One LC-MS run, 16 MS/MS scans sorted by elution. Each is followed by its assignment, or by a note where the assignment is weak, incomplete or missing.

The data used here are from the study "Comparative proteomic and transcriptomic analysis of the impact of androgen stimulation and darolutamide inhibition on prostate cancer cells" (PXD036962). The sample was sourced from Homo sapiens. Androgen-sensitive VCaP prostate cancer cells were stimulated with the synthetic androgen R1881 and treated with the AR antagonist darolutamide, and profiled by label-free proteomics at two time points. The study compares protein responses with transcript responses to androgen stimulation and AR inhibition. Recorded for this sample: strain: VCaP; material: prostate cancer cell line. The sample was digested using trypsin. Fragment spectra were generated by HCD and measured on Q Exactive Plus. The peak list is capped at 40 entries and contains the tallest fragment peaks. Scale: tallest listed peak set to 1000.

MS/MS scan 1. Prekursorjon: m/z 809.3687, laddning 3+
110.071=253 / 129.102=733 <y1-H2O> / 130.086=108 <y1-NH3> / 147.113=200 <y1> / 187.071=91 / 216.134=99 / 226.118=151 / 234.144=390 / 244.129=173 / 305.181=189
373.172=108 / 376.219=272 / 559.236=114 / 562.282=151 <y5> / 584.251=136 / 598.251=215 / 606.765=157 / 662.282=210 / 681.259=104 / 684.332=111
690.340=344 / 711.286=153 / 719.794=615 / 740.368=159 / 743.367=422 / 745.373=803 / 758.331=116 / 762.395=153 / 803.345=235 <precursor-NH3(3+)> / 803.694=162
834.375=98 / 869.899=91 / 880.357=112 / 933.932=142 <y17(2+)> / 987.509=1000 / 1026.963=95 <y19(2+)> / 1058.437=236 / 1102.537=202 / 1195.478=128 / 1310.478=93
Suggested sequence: QDEADAALQMITVSM[Oxidation]QDASEQK selected as M+1 (25%); QDEADAALQM[Oxidation]ITVSMQDASEQK selected as M+1 (10%); PSFHHHSFWVNISNC[Carbamidomethyl]SPTSGK (10%); none of these (55%)

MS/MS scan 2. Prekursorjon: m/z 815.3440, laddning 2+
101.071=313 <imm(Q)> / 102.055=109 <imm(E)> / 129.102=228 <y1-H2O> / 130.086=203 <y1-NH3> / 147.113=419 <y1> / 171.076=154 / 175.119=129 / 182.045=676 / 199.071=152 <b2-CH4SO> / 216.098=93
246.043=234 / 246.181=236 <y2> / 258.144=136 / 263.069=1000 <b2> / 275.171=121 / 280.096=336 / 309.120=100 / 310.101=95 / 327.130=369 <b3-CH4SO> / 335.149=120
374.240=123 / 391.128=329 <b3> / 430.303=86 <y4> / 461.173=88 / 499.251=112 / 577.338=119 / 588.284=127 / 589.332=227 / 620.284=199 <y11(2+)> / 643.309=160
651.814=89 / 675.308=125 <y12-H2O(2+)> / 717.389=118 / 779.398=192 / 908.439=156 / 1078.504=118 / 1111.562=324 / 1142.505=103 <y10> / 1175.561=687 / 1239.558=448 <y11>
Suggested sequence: DM[Oxidation]QPSM[Dioxidation]ESDMALVK (25%); DM[Oxidation]QPSMESDM[Dioxidation]ALVK (10%); none of these (65%)

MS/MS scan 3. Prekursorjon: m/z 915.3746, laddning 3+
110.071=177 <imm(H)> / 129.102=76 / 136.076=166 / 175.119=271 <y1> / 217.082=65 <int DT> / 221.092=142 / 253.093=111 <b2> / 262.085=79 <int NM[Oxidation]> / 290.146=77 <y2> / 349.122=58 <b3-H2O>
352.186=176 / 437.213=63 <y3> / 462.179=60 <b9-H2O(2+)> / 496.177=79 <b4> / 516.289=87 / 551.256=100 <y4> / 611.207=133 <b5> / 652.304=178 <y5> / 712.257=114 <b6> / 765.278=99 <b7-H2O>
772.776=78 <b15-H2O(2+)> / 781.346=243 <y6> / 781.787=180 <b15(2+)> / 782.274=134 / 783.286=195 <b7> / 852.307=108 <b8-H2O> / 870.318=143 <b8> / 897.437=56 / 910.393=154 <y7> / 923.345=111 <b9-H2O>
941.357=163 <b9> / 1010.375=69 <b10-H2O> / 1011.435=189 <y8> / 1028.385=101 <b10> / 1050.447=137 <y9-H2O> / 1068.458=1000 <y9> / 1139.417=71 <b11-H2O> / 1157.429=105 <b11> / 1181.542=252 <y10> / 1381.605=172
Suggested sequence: HDNEDTASASEGSNM[Oxidation]IGTEETNFDR selected as M+1 (98%)
PTMs: oxidation on M15
Matched intensity: 83%
Protein's organism: Homo sapiens

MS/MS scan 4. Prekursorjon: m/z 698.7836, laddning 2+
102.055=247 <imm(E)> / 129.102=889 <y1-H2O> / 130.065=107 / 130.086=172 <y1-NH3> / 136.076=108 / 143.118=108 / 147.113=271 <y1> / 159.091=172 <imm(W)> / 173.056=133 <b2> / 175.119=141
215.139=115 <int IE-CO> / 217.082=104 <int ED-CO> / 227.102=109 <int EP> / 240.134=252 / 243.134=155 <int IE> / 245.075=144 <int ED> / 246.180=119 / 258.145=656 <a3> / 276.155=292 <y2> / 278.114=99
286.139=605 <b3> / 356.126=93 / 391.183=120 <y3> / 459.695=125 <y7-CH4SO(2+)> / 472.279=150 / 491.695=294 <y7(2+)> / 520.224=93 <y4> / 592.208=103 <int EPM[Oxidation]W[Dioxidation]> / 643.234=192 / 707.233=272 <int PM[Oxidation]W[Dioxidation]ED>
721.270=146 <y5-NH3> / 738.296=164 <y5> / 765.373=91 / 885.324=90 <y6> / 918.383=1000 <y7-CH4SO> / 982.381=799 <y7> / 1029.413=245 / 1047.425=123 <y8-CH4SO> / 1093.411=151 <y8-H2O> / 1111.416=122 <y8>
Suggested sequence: DGIEPM[Oxidation]W[Dioxidation]EDEK (90%)
PTMs: oxidation on M6 and dioxidation on W7
Matched intensity: 82%
Protein's organism: Homo sapiens

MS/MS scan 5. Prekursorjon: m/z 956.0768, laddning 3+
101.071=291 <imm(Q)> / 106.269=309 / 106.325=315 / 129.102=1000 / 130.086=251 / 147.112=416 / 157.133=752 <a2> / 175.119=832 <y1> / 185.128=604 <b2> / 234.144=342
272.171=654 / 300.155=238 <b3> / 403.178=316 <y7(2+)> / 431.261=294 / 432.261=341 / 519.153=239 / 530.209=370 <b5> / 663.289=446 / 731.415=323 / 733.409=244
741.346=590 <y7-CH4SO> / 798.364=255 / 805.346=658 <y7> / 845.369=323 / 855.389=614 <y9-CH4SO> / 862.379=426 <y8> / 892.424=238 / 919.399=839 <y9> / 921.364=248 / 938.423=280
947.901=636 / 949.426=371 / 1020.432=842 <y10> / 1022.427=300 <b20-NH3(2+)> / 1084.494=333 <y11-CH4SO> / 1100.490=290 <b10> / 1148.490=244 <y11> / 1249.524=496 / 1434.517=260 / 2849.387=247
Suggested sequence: ALDDDEDVKVC[Carbamidomethyl]AGDDVQTGGPGAEEM[Oxidation]R selected as M+1 (90%)
PTMs: carbamidomethylation on C11 and oxidation on M26
Matched intensity: 50%
Protein's organism: Homo sapiens

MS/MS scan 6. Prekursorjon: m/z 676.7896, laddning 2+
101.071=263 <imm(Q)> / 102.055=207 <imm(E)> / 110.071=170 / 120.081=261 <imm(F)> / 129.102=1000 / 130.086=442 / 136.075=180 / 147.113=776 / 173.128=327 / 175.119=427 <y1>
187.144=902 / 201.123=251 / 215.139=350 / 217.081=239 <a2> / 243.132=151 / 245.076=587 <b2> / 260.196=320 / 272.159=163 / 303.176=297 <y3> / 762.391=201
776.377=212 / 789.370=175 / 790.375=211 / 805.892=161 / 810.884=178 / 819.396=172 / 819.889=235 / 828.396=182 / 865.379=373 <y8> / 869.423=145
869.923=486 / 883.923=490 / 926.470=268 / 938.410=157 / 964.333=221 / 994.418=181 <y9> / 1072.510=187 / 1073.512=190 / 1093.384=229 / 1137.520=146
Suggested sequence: DELEGFQDDAGR selected as M+1 (75%); none of these (25%)

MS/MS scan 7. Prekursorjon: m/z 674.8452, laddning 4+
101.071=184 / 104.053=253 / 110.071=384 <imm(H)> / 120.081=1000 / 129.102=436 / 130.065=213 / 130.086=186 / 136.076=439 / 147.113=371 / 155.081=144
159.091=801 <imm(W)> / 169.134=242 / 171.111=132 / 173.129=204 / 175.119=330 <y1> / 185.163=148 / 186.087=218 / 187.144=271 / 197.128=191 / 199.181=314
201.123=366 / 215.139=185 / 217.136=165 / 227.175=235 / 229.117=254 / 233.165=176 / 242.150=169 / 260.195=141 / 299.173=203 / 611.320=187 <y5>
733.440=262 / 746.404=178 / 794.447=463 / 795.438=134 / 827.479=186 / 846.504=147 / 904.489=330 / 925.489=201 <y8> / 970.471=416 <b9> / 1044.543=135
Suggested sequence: RGPAISSWDWLDISSVNSLAEVHR selected as M+1 (55%); none of these (45%)

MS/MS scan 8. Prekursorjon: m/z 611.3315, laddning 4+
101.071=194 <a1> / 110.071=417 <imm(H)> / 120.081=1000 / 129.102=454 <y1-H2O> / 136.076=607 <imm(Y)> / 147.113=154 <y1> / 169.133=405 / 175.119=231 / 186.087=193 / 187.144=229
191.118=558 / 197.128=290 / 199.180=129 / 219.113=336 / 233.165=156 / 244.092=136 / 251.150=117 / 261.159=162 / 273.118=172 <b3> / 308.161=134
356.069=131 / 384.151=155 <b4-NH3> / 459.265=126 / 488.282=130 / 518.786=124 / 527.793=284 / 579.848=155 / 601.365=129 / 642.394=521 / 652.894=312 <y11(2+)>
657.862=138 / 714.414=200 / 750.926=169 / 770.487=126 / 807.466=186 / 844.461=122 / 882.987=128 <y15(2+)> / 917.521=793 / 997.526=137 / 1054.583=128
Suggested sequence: QSGQIYSEMIHNLLRPVLQSK selected as M+1 (60%); none of these (40%)

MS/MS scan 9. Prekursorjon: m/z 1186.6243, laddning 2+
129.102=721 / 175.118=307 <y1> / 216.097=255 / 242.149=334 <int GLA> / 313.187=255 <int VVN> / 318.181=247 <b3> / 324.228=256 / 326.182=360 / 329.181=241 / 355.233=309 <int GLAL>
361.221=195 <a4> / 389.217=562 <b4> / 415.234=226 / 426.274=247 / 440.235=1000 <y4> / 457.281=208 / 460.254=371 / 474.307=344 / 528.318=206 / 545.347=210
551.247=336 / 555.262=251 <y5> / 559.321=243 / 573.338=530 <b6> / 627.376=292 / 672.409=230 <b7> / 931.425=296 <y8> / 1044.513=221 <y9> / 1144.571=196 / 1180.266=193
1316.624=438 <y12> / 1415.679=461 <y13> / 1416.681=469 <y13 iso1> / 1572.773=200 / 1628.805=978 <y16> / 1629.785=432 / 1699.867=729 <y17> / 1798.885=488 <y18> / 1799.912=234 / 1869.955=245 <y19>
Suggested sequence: FGLALAVAGGVVNSALYNVDAGHR selected as M+1 (90%)
PTMs: none
Matched intensity: 60%
Protein's organism: Homo sapiens

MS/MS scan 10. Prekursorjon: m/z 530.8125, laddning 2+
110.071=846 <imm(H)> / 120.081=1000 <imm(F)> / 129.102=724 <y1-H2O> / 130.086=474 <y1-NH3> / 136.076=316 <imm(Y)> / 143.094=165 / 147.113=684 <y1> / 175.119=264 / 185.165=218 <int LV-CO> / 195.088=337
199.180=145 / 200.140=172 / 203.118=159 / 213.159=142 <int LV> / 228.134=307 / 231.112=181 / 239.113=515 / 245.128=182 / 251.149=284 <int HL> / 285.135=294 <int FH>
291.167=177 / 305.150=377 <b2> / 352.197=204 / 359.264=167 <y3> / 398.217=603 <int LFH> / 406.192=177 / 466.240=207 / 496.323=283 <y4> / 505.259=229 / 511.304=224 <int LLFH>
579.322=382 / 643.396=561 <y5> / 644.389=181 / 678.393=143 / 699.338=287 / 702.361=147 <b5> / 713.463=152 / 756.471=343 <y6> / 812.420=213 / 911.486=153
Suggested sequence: [Formyl]-YLLFHLVK (85%); none of these (15%)
PTMs: formylation on the N-terminus
Matched intensity: 61%
Protein's organism: Homo sapiens

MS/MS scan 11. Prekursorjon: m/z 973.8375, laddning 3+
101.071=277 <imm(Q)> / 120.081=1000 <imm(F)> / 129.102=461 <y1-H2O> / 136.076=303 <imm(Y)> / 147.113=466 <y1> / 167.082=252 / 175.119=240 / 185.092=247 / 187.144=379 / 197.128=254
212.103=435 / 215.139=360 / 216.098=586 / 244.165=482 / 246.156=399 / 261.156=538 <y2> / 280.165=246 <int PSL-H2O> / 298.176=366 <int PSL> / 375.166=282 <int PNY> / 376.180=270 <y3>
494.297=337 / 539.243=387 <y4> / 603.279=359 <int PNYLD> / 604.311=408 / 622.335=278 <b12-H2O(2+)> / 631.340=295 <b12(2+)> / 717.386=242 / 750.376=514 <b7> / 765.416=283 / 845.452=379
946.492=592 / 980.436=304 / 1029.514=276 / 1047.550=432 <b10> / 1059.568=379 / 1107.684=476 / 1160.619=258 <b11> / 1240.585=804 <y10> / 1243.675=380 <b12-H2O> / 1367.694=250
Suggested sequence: KSQTTGFPSLITIFSAPNYLDVYN[Deamidated]NK (80%); KSQTTGFPSLITIFSAPNYLDVYNN[Deamidated]K (10%)

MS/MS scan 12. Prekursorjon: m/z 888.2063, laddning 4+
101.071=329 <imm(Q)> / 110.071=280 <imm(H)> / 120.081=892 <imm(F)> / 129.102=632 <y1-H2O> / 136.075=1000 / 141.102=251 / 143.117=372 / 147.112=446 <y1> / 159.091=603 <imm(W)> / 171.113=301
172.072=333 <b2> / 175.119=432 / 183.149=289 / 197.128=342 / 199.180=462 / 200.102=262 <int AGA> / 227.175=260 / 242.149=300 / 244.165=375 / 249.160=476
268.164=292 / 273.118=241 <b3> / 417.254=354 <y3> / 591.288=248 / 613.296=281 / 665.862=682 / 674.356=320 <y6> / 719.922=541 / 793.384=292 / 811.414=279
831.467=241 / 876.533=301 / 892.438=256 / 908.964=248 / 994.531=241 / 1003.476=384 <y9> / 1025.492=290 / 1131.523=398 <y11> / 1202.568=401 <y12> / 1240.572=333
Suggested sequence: GNTPLWLASNGGHFDVVQLLVQAGADVDAADNRK selected as M+1 (50%); GNTPLWLASN[Deamidated]GGHFDVVQLLVQAGADVDAADNRK (10%); none of these (40%)

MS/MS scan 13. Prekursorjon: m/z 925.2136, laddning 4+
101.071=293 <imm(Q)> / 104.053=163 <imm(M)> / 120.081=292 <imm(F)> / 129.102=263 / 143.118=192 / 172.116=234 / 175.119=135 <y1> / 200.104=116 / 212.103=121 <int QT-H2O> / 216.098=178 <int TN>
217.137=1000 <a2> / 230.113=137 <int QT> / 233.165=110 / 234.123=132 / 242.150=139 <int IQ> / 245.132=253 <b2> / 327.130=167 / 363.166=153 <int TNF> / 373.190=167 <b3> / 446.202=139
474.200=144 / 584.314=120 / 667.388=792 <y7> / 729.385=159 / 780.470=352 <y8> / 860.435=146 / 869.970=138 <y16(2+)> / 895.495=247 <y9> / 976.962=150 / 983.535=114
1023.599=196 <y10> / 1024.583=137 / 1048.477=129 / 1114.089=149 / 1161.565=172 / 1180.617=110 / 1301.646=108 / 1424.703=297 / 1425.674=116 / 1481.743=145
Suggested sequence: MIQTNFIDMENMFDLLKEETEVKDLPGAGPLR selected as M+3 (65%); MIQTNFIDMEN[Deamidated]MFDLLKEETEVKDLPGAGPLR selected as M+2 (25%); none of these (10%)
Protein's organism: Homo sapiens

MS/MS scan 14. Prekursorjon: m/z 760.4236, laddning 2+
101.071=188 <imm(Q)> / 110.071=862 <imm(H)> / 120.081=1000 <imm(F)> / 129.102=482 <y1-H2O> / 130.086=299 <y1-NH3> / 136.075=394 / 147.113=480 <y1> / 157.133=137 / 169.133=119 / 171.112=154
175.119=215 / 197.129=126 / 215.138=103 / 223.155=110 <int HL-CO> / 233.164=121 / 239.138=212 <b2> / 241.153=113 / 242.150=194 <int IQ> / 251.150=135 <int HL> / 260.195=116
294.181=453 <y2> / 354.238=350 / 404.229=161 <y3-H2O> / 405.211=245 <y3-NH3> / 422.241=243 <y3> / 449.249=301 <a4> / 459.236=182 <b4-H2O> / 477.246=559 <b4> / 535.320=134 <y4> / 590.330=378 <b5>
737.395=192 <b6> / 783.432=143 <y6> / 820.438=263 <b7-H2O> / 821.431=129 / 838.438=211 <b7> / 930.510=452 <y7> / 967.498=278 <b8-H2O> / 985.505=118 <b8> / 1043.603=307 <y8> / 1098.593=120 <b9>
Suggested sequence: [Formyl]-IPTHLFTFIQFK (85%); none of these (15%)
PTMs: formylation on the N-terminus
Matched intensity: 81%
Protein's organism: Homo sapiens

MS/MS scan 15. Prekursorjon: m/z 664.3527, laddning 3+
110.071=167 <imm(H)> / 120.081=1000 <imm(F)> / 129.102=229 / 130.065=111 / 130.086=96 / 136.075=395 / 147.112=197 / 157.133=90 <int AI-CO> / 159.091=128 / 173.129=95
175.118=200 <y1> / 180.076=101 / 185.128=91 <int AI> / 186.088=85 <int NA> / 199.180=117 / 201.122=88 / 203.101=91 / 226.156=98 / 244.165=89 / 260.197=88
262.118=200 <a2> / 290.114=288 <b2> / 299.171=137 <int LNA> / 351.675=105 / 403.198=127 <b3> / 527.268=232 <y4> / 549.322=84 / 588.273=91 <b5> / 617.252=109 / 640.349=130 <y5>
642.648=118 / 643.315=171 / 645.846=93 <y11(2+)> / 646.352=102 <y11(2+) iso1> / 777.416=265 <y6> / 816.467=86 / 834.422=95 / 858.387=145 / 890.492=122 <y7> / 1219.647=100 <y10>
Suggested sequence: [Formyl]-NFLNAIATDIIHLHSQR (85%); none of these (15%)
PTMs: formylation on the N-terminus
Matched intensity: 55%
Protein's organism: Homo sapiens

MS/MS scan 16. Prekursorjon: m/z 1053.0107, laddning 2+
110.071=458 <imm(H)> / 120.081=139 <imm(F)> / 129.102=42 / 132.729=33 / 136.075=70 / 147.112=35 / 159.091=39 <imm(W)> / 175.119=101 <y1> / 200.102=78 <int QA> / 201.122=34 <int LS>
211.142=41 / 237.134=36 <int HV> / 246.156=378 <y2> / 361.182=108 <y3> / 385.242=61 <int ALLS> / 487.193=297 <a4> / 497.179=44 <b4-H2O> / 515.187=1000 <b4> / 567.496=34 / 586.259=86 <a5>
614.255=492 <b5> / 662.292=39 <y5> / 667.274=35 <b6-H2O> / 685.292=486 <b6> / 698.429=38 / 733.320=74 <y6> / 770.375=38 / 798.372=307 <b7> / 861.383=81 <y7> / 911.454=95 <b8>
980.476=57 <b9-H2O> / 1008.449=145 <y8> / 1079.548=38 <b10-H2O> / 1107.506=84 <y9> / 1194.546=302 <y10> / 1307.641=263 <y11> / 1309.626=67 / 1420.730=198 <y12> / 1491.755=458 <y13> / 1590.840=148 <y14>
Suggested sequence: [Formyl]-FSDHVALLSVFQAWDDAR (85%); none of these (15%)
PTMs: formylation on the N-terminus
Matched intensity: 94%
Protein's organism: Homo sapiens